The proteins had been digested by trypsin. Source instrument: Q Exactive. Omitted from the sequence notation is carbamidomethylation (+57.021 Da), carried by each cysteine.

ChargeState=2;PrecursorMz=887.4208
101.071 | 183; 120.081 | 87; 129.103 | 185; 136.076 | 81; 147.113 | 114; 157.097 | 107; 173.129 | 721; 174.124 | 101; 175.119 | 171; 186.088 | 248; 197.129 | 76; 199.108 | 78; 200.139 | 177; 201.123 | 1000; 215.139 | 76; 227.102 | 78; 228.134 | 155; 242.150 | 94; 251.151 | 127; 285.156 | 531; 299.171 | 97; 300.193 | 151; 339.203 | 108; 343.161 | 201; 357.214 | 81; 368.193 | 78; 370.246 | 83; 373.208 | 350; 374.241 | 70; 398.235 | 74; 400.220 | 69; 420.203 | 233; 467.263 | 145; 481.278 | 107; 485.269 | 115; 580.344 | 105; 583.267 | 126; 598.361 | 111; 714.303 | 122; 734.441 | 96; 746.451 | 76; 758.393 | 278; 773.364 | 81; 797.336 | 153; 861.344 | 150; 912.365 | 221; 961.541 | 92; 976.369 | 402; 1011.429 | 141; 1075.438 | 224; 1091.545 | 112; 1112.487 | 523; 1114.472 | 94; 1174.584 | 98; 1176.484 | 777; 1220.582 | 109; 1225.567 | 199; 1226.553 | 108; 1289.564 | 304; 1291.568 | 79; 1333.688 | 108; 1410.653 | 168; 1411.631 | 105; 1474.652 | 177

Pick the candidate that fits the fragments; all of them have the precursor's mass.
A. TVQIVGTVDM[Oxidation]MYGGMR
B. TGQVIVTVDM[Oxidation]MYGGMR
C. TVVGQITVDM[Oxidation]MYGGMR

TVVGQITVDM[Oxidation]MYGGMR, labeled C. b and y ions matched to peaks: 10 for A, 9 for B and 15 for C.

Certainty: fairly high, 90%
Lower-ranked matches: TVVGQITVDMM[Oxidation]YGGMR [very low, 5%]
Assigned peaks, taking the likeliest candidate: 101.07 = imm. Q | 129.10 = internal VG-CO | 136.08 = imm. Y | 157.10 = internal VG | 173.13 = a2 | 175.12 = y1 | 186.09 = internal GQ | 197.13 = internal IT-H2O | 201.12 = b2 | 215.14 = internal IT | 242.15 = internal QI | 285.16 = internal VGQ | 299.17 = internal GQI | 300.19 = b3 | 339.20 = b4-H2O | 357.21 = b4 | 400.22 = internal GQIT | 420.20 = y4 | 467.26 = b5-H2O | 485.27 = b5 | 580.34 = b6-H2O | 583.27 = y5 | 598.36 = b6 | 714.30 = y6 | 861.34 = y7 | 912.37 = y8-CH4SO | 976.37 = y8 | 1075.44 = y9 | 1112.49 = y10-CH4SO | 1176.48 = y10 | 1225.57 = y11-CH4SO | 1289.56 = y11 | 1410.65 = y13-CH4SO | 1474.65 = y13